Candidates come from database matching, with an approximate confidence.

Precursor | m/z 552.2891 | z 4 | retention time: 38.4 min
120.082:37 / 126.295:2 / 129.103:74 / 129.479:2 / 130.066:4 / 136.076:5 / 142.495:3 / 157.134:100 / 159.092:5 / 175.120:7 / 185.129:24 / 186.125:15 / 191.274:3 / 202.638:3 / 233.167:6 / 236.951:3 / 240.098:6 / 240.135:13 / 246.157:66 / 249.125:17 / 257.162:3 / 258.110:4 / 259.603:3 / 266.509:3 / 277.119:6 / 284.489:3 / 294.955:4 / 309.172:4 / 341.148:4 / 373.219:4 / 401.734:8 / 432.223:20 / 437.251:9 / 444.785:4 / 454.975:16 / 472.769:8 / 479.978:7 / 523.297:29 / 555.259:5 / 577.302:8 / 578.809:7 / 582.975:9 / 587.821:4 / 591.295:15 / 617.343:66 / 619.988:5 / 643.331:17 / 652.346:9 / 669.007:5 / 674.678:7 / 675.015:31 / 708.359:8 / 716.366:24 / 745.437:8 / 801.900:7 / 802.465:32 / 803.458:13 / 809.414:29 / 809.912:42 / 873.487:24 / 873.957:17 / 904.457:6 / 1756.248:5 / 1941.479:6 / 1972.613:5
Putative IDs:
1) ALFEKWEQETAAGKGKGEAR (very strong)
Modified residues: none; Mass error: +4.3 ppm; Backbone bonds with an ion: 14 of 19; Protein's organism: Homo sapiens; Observed mass: 2205.127 Da; Stretches of unproven order: A1-L2, F3-K5, G15-K16, G17-E18
What each peak is:
| m/z | ion |
|---|---|
| 120.082 | imm F |
| 157.134 | a2 |
| 159.092 | imm W |
| 175.120 | y1 |
| 185.129 | b2 |
| 186.125 | int GK |
| 240.098 | int EQ-H2O |
| 246.157 | y2 |
| 249.125 | int FE-CO |
| 257.162 | int AGK |
| 258.110 | int EQ |
| 277.119 | int FE |
| 309.172 | y6 2+ |
| 373.219 | y7 2+ |
| 401.734 | y8 2+ |
| 432.223 | y4 |
| 437.251 | y9 2+ |
| 472.769 | y10 2+ |
| 523.297 | y11 2+ |
| 578.809 | y12-H2O 2+ |
| 587.821 | y12 2+ |
| 591.295 | int FEKW |
| 617.343 | y6 |
| 643.331 | y13-NH3 2+ |
| 674.678 | y18 3+ |
| 716.366 | y14 2+ |
| 745.437 | y7 |
| 802.465 | y8 |
| 809.414 | y15 2+ |
| 809.912 | y15 2+ isotope |
| 873.487 | y9 |
| 904.457 | b7 |

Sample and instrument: Organism(s): Homo sapiens. Proteins were subjected to digestion with trypsin. How were the ions fragmented? By HCD.